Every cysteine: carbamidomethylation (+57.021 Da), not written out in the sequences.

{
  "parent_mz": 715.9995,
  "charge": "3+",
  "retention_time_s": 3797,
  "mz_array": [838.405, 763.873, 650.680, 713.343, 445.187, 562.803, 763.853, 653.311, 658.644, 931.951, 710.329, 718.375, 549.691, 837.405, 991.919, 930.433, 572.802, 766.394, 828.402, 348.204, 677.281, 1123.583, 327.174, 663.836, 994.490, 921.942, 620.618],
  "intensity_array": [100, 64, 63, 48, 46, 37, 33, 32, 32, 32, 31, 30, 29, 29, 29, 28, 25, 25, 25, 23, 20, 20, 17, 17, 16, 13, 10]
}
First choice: DGNWFTTSDKNNFETLEK
Assignment confidence: 90%
Also possible: none
Modified residues: none; Precursor mass error: +5.4 ppm; Matched intensity: 39%; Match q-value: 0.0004; Residues the ladder does not order: D1-G2, T7-K10, F13-K18
Peak labels:
mz,ion
658.644,y16+++
710.329,parent-NH3+++
713.343,y12++
763.873,y13++
766.394,y6
828.402,y14-H2O++
837.405,y14++
921.942,y15-NH3++
930.433,y15++
991.919,b17-NH3++
994.490,y8

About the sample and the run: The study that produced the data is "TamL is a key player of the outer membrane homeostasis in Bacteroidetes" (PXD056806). Origin (species): Flavobacterium johnsoniae. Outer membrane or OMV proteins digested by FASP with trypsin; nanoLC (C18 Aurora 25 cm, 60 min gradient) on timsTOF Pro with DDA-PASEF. Conditions of this sample: medium: CYE medium. Proteins were cut into peptides with trypsin. The mass spectrometer used for acquisition was timsTOF Pro.